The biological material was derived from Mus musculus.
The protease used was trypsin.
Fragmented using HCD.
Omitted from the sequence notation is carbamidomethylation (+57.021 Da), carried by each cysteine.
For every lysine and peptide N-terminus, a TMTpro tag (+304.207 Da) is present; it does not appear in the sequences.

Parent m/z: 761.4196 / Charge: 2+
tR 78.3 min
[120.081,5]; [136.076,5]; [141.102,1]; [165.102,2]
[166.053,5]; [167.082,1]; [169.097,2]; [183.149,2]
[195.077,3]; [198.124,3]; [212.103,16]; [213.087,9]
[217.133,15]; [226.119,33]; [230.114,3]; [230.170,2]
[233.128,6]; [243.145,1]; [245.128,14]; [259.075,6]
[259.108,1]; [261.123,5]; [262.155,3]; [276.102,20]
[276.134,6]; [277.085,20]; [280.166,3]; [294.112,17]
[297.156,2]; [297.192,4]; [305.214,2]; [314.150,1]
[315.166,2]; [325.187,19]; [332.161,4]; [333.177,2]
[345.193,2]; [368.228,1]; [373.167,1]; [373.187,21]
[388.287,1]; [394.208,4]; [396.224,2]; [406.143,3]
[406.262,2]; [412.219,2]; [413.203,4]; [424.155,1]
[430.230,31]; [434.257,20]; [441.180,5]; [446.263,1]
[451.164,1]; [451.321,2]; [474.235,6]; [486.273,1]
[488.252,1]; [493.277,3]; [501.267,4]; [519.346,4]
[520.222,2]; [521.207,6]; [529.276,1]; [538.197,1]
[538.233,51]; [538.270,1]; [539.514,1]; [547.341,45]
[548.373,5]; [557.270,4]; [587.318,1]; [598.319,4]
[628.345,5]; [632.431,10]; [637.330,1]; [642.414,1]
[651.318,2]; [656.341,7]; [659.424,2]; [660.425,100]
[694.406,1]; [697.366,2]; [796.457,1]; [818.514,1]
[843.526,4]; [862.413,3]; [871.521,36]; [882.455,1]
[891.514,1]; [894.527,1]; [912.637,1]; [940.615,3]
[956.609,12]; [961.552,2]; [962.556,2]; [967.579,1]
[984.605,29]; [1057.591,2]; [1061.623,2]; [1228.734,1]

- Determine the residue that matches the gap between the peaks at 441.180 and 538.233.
  The gap is 97.053, which matches proline (P), residue mass 97.053.

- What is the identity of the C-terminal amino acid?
  Methionine, i.e. M.

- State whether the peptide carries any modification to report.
  Yes, this peptide has oxidation on M10.

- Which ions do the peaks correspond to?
  166.05: y_1 | 294.11: y_2 | 441.18: y_3 | 538.23: y_4 | 651.32: y_5 | 862.41: y_7 | 434.26: b_1 | 547.34: b_2 | 660.43: b_3 | 871.52: b_5 | 984.61: b_6 | 1228.73: b_8 | 230.11: y_2-CH4SO | 276.10: y_2-H2O | 277.09: y_2-NH3 | 424.16: y_3-NH3 | 474.24: y_4-CH4SO | 520.22: y_4-H2O | 521.21: y_4-NH3 | 587.32: y_5-CH4SO | 642.41: b_3-H2O | 967.58: b_6-NH3 | 406.26: a_1 | 519.35: a_2 | 632.43: a_3 | 843.53: a_5 | 956.61: a_6 | 212.10: internal PN | 217.13: internal PF-CO | 245.13: internal PF | 276.13: internal FQ | 325.19: internal IPN | 373.19: internal PFQ | 486.27: internal IPFQ | 697.37: internal PNIPFQ | 120.08: immonium F | 305.21: intact tag

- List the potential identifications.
  1. ELIPNIPFQM(+15.99)	firm

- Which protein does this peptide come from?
  Pyruvate carboxylase, mitochondrial (Pc, Q05920), residues 632 to 641 (shared; other genes: 1).

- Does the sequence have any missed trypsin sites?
  No site was missed.

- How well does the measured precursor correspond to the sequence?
  Error +0.9 ppm vs. calculated m/z 761.4189.